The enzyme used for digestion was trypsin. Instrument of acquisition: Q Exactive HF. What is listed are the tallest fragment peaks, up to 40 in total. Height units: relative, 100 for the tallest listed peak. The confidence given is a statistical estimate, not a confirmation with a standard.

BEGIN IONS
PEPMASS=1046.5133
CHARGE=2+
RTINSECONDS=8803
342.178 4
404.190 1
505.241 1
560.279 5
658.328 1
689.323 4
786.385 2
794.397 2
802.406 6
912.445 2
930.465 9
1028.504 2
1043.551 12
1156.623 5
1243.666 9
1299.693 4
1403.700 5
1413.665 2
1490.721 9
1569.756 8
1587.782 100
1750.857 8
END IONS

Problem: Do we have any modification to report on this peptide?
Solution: Yes, the peptide has carbamidomethylation on C7.

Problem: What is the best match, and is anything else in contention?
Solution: VNQYPSC(+57.02)SLLQLEGVNDR
ID confidence: 99%

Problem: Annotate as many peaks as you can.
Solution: 404.190: y3, 560.279: y5, 802.406: y7, 930.465: y8, 1043.551: y9, 1156.623: y10, 1243.666: y11, 1490.721: y13, 1587.782: y14, 794.397: y14^2, 1750.857: y15, 342.178: b3, 505.241: b4, 689.323: b6, 1403.700: b12, 658.328: int. PSC(+57.02)SLL

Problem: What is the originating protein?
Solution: 60s ribosomal protein L33-A, putative (BN1205_002620, B9PR43, Toxoplasma gondii), residues 26 to 43.

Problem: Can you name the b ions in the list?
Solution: b3, b4, b6 and b12.